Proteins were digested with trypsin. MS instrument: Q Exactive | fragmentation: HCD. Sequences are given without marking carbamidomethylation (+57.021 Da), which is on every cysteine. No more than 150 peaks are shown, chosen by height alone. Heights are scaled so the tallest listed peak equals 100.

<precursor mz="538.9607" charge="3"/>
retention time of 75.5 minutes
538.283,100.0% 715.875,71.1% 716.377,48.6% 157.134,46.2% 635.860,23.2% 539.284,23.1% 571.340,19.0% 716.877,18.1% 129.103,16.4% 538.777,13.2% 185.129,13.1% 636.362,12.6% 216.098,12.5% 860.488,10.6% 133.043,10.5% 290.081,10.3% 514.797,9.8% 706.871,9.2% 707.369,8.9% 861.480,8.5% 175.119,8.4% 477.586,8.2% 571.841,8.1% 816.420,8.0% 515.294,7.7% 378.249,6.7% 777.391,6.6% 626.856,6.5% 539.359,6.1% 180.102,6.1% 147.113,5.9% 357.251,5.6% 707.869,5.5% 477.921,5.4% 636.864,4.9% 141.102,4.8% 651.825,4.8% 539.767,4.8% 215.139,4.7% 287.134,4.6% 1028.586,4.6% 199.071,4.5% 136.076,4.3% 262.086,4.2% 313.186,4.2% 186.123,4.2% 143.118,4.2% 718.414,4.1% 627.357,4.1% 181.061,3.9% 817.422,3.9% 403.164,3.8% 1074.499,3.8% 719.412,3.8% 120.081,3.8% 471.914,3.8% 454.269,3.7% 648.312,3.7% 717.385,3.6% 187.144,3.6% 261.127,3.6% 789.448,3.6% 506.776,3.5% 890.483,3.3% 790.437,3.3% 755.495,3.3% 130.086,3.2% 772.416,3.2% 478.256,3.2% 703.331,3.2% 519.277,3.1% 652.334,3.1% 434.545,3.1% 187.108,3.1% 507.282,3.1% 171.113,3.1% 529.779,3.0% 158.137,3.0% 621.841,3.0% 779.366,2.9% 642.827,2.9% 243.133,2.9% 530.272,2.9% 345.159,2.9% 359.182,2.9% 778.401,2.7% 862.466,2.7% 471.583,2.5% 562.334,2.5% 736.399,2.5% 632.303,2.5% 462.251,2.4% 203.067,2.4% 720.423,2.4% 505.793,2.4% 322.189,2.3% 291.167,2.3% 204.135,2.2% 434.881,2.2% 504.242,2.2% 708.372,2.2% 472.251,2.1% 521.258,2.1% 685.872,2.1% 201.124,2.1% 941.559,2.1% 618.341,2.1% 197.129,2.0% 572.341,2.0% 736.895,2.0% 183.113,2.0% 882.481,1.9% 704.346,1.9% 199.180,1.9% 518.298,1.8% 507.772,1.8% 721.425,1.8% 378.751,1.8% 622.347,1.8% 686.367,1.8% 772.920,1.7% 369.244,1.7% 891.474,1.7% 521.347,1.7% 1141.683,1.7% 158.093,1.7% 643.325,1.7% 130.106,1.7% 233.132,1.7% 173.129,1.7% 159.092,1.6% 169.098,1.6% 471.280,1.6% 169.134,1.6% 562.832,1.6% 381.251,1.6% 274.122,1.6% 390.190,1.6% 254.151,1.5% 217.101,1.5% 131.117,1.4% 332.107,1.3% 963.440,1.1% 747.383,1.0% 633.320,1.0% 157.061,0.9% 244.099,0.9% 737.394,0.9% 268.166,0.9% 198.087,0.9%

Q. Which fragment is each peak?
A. 147.113 [y_1]; 357.251 [y_3]; 755.495 [y_6]; 378.249 [y_6^2+]; 941.559 [y_8]; 471.280 [y_8^2+]; 1028.586 [y_9]; 514.797 [y_9^2+]; 571.340 [y_10^2+]; 635.860 [y_11^2+]; 715.875 [y_12^2+]; 477.586 [y_12^3+]; 772.416 [y_13^2+]; 185.129 [b_2]; 345.159 [b_3]; 129.103 [y_1-H2O]; 130.086 [y_1-NH3]; 505.793 [y_9-H2O^2+]; 562.334 [y_10-H2O^2+]; 626.856 [y_11-H2O^2+]; 706.871 [y_12-H2O^2+]; 157.134 [a_2]; 173.129 [LS-CO internal]; 183.113 [LS-H2O internal]; 201.124 [LS internal]; 215.139 [EL-CO internal]; 243.133 [EL internal]; 262.086 [CE-CO internal]; 274.122 [LC internal]; 290.081 [CE internal]; 403.164 [LCE internal]; 133.043 [C(cam) immonium]; 130.106 [y_1-H2O 13C]; 158.137 [a_2 13C]; 378.751 [y_6^2+ 13C]; 477.921 [y_12^3+ 13C]; 478.256 [y_12^3+ 13C2]; 515.294 [y_9^2+ 13C]; 562.832 [y_10-H2O^2+ 13C]; 571.841 [y_10^2+ 13C]; 572.341 [y_10^2+ 13C2]; 627.357 [y_11-H2O^2+ 13C]; 636.362 [y_11^2+ 13C]; 636.864 [y_11^2+ 13C2]; 707.369 [y_12-H2O^2+ 13C]; 707.869 [y_12-H2O^2+ 13C2]; 708.372 [y_12-H2O^2+ 13C3]; 716.377 [y_12^2+ 13C]; 716.877 [y_12^2+ 13C2]; 717.385 [y_12^2+ 13C3]; 772.920 [y_13^2+ 13C]

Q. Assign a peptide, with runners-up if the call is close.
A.
#1 ALCELSADNRKPLK - 99%